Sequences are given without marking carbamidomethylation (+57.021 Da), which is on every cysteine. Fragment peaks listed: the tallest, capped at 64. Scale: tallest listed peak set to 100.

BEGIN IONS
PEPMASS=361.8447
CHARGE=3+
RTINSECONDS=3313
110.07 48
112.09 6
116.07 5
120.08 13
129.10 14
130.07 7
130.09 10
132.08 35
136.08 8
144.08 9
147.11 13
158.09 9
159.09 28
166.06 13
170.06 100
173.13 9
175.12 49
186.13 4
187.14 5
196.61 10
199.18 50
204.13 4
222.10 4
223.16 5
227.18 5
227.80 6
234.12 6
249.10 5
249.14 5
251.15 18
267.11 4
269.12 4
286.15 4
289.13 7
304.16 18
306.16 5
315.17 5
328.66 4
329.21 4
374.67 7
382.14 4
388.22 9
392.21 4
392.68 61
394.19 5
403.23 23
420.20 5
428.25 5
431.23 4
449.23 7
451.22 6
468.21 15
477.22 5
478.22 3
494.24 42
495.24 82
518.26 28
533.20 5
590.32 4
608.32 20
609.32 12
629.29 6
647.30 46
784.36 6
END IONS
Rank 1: WIHEDVER, probability 0.99
PTMs: none; Formula: C48H70N14O15; Monoisotopic mass: 1082.5145 Da; Error: -2.1 ppm; Intensity explained: 35%; Cleavages seen: 7 of 7; Source protein: Calumenin (Calu, O35887); Protein positions: 104-111; Species: Mus musculus; Order not shown by the fragments: none
Annotation: 175.12 y1 | 304.16 y2 | 403.23 y3 | 518.26 y4 | 647.30 y5 | 784.36 y6 | 392.68 y6 2+ | 449.23 y7 2+ | 158.09 y1-NH3 | 286.15 y2-H2O | 629.29 y5-H2O | 382.14 int. HED | 110.07 imm(H) | 112.09 imm(R-NH3) | 159.09 imm(W)

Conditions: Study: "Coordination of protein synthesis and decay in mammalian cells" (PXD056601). Taxon: Mus musculus. The peptides come from proteins digested with trypsin. Fragment spectra were generated by HCD and measured on Orbitrap Exploris 480.